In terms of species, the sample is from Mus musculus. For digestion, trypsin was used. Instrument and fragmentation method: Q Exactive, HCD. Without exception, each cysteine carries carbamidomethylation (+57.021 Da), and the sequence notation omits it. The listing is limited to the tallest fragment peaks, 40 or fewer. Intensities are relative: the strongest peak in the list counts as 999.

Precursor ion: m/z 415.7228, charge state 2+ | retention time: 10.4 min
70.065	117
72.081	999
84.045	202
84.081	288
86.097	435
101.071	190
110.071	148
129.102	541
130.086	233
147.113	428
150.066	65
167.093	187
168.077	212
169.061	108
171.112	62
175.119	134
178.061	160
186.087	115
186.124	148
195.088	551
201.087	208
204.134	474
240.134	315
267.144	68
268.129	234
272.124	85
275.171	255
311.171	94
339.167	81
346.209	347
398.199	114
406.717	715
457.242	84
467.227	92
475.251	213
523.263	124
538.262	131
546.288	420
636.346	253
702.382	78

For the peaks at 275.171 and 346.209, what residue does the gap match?
The distance between the peaks is 71.038, which fits the residue mass of alanine (A), 71.037.

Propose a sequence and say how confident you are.
#1 QGVAEAAGK [near certain, 99%]

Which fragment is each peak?
- y1, 147.113
- y2, 204.134
- y3, 275.171
- y4, 346.209
- y5, 475.251
- y6, 546.288
- y8, 702.382
- b2, 186.087
- y1-18, 129.102
- y1-17, 130.086
- y2-18, 186.124
- y5-18, 457.242
- b2-18, 168.077
- b2-17, 169.061
- b3-18, 267.144
- b3-17, 268.129
- b4-17, 339.167
- b5-18, 467.227
- b6-18, 538.262
- a1, 101.071
- parent-18^2, 406.717
- internal-VA, 171.112
- internal-AE, 201.087
- internal-AEA, 272.124
- imm V, 72.081
- imm E-18, 84.045
- imm K-17, 84.081

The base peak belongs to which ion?
The m/z 72.081 peak is imm V, meaning the immonium ion of valine.